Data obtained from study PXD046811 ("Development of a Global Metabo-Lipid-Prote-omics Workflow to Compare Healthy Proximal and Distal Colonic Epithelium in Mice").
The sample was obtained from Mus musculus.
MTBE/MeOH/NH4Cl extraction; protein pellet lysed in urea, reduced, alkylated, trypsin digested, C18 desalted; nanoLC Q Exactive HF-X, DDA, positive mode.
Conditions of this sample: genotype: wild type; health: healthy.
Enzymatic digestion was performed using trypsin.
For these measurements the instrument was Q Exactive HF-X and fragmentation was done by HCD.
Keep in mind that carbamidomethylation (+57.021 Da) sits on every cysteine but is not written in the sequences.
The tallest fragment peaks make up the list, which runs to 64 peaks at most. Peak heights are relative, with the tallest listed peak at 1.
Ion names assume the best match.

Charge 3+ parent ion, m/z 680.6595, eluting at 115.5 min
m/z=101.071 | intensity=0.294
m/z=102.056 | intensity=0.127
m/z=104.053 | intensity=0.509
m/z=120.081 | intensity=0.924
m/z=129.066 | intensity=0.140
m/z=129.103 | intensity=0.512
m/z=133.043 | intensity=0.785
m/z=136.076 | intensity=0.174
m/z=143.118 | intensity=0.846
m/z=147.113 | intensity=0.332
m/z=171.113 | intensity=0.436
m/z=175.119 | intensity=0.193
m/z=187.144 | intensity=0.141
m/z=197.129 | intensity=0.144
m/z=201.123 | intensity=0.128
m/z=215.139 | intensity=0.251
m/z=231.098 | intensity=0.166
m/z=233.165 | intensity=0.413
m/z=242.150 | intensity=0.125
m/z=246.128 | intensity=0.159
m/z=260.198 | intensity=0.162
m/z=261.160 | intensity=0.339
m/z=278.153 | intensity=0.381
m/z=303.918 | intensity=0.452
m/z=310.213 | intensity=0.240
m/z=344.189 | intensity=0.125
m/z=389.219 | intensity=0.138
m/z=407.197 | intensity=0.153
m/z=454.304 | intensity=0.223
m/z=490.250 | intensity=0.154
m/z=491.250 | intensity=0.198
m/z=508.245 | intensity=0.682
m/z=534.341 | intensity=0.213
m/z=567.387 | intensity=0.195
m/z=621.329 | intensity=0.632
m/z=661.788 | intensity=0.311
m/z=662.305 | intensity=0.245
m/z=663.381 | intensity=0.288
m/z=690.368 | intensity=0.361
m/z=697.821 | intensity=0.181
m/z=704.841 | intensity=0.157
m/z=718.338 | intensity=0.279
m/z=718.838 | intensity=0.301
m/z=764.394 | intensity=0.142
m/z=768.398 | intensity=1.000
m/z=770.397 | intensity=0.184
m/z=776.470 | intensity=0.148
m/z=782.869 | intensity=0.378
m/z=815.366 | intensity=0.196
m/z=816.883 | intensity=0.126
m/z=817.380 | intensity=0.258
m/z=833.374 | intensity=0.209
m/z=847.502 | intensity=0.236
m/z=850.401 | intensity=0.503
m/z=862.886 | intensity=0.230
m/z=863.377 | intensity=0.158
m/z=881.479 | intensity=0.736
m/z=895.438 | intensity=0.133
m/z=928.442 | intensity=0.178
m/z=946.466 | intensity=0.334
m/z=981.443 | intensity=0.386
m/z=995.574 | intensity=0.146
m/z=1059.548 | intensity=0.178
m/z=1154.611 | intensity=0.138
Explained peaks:
y1 +K	147.113
y2 +L	260.198
y4 +DD	490.250
y6 +TV	690.368
y7 +C	850.401
y8 +M	981.443
b7	833.374
b8 +L	946.466
b9 +L	1059.548
y1-H2O	129.103
b7-H2O	815.366
b8-H2O	928.442
a1	102.056
immonium M	104.053
immonium C(cam)	133.043
First choice: EKIDMESLLMCTVDDLK [secure, 99%]
Elemental formula: C85H146N20O31S3; Theoretical neutral mass: 2038.9625 Da; Explained intensity: 26%; Measured neutral mass: 2038.957 Da